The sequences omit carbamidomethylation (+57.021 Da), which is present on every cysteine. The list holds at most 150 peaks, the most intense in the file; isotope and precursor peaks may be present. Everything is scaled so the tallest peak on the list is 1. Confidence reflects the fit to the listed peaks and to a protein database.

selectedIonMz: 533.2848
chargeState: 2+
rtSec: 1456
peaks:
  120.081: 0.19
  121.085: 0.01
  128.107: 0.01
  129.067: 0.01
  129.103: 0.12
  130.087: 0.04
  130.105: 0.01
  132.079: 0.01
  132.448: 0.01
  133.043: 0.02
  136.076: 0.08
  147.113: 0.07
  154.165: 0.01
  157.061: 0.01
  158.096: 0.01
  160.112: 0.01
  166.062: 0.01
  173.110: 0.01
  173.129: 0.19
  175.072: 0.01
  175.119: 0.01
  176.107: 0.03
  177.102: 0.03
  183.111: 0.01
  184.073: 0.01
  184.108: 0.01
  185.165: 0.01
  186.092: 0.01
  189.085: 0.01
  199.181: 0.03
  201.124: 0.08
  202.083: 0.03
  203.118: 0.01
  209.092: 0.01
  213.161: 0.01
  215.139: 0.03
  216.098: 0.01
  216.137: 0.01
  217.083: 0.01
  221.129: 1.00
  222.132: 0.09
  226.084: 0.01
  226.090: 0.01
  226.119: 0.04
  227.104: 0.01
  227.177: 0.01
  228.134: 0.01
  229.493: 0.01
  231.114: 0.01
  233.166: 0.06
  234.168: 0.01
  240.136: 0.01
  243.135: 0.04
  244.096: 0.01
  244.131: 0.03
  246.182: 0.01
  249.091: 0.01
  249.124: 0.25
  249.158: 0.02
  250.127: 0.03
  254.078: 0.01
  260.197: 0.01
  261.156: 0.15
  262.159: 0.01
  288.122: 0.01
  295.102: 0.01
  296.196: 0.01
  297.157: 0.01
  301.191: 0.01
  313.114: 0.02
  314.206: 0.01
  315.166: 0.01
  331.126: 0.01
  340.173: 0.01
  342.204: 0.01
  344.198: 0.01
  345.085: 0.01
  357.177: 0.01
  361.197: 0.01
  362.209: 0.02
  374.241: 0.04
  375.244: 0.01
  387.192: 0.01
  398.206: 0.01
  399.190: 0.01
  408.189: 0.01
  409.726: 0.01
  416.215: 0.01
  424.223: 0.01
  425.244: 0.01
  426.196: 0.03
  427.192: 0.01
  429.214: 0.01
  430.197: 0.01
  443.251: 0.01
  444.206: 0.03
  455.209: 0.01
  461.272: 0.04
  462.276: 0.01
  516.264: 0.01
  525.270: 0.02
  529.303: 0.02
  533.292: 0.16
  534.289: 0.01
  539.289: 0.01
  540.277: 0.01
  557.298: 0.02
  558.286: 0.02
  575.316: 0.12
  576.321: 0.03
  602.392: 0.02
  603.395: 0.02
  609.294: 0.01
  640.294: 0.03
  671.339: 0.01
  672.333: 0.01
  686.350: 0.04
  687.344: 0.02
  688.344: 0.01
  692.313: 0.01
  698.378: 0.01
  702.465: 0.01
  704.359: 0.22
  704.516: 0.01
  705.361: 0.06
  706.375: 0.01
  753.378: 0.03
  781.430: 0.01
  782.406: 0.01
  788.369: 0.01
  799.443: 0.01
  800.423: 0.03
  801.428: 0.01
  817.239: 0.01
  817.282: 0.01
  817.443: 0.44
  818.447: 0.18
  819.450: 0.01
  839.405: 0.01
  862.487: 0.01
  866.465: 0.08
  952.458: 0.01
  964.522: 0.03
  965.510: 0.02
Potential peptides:
  TFLENSLNK: 0.99
Modifications: none | Precursor mass error: +4.5 ppm | Matched intensity: 69% | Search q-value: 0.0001 | Precursor neutral mass: 1064.555 Da | Residues whose order the peaks leave open: none
Peak assignments:
ion	m/z
imm. F	120.081
imm. F isotope	121.085
y1-H2O	129.103
y1-NH3	130.087
y1-H2O isotope	130.105
y1	147.113
int. NS-H2O	184.073
int. NS	202.083
int. LE-CO	215.139
int. EN-CO	216.098
a2	221.129
a2 isotope	222.132
int. EN-H2O	226.084
int. LN	228.134
b2-H2O	231.114
int. LE	243.135
int. EN	244.096
y2-NH3	244.131
b2	249.124
b2 isotope	250.127
y2	261.156
y2 isotope	262.159
int. NSL-H2O	297.157
int. ENS-H2O	313.114
int. NSL	315.166
int. ENS	331.126
b3-H2O	344.198
int. LEN	357.177
b3	362.209
y3	374.241
y3 isotope	375.244
y4	461.272
y4 isotope	462.276
y5-NH3	558.286
y5	575.316
y5 isotope	576.321
y6-H2O	686.350
y6	704.359
y6 isotope	705.361
y7-NH3	800.423
y7-NH3 isotope	801.428
y7	817.443
y7 isotope	818.447
y7 2nd isotope	819.450
y8	964.522
Probably co-isolated: TVLLDTYNK (2+, m/z 533.80): b2 201.124, b3 314.206, y3 424.223, y4 525.270, y5 640.294, y6 753.378, y7 866.465

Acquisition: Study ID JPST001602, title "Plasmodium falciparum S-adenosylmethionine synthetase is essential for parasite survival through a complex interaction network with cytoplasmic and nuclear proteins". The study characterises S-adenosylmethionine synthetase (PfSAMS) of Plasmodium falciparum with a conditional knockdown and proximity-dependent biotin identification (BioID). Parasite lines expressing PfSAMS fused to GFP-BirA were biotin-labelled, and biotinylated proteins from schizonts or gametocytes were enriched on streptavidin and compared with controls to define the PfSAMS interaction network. Digestion enzyme: trypsin. The experiment used HCD for fragmentation.